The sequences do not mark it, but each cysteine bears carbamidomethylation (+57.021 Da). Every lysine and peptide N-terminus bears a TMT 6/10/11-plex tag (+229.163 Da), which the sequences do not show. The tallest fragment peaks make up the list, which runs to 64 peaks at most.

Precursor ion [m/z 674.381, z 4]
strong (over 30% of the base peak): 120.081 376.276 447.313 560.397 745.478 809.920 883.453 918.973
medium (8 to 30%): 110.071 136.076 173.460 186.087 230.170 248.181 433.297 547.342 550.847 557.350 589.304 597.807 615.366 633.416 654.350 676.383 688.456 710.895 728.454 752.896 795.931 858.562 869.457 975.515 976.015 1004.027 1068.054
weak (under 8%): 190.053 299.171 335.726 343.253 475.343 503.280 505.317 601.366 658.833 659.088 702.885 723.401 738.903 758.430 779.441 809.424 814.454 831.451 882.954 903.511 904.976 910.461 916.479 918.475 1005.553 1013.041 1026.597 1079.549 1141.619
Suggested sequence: IVDWKEDCNFALGQLAK
Posterior probability: 0.99
Modified residues: only the fixed ones
Elemental formula: C114[13C]12H199N26[15N]3O33S
Share of listed intensity explained: 64%
Cleavages seen: 13 of 16
Protein match: DIS3-like exonuclease 2 (DIS3L2, Q8IYB7)
Species: Homo sapiens
Precursor neutral mass: 2693.495 Da
Fragment matches:
m/z 376.28: y1
m/z 447.31: y2
m/z 560.40: y3
m/z 688.46: y4
m/z 745.48: y5
m/z 858.56: y6
m/z 343.25: b1
m/z 557.35: b3
m/z 550.85: b5++
m/z 615.37: b6++
m/z 752.90: b8++
m/z 809.92: b9++
m/z 883.45: b10++
m/z 918.97: b11++
m/z 975.52: b12++
m/z 1004.03: b13++
m/z 1068.05: b14++
m/z 728.45: y5-NH3
m/z 910.46: b11-NH3++
m/z 186.09: internal GQ
m/z 299.17: internal LGQ
m/z 120.08: imm F
m/z 230.17: tag ion
m/z 976.02: b12++ isotope

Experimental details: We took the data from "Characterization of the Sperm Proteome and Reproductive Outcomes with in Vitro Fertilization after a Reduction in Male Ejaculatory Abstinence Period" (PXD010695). The material is from Homo sapiens. The sample: material: sperm from semen; clinical group: normal. Digestion enzyme: trypsin. The fragmentation method was HCD, and the measurements were made on Orbitrap Fusion.